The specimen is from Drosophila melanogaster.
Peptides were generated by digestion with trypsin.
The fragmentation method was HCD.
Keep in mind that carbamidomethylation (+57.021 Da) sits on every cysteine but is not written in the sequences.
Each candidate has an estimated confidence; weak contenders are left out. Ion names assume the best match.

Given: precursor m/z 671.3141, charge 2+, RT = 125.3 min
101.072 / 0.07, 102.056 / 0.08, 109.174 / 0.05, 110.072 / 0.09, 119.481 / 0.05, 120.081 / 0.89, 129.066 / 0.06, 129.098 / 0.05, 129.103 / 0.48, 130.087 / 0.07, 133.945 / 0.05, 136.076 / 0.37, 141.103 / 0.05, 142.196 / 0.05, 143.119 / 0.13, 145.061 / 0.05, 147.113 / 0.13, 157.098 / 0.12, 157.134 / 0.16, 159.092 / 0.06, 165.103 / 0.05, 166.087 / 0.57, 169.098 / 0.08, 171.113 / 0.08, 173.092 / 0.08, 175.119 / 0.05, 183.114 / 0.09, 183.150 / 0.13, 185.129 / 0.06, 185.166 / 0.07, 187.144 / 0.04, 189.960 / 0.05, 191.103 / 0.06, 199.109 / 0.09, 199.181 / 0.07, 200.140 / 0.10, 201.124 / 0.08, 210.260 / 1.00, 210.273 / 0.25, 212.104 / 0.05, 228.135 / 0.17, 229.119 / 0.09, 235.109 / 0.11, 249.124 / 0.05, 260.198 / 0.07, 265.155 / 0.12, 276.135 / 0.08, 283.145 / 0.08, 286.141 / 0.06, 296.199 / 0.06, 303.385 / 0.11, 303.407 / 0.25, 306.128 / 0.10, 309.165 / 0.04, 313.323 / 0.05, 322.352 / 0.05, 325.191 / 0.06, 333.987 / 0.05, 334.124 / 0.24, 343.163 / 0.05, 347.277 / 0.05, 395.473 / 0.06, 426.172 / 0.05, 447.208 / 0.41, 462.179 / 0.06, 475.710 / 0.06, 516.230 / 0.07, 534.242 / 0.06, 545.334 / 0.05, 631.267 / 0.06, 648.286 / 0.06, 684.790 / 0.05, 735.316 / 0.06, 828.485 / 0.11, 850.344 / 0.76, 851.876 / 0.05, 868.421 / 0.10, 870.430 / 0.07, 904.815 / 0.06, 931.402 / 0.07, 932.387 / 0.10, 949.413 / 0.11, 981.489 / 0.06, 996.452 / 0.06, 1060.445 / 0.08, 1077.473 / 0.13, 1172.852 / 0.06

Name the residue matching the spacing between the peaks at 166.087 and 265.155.
Difference 99.068, in line with valine (V) (residue mass 99.068).

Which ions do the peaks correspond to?
y1 +F at 166.09, y2 +V at 265.16, b2 +M(+15.99)W at 334.12, b3 +I at 447.21, b4 +S at 534.24, b5 +N at 648.29, b6 +S at 735.32, b7 +D at 850.34, b8 +V at 949.41, b10 +AG at 1077.47, b4-H2O at 516.23, b8-H2O at 931.40, b8-NH3 at 932.39, b10-NH3 at 1060.45, a2 at 306.13, internal-VAG at 228.14, internal-DVA at 286.14, internal-DVAG at 343.16, F immonium at 120.08, W immonium at 159.09

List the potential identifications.
M(+15.99)WISNSDVAGVF (0.85); else MW(+15.99)ISNSDVAGVF (0.15)
Positional isomers that this scan does not fully resolve.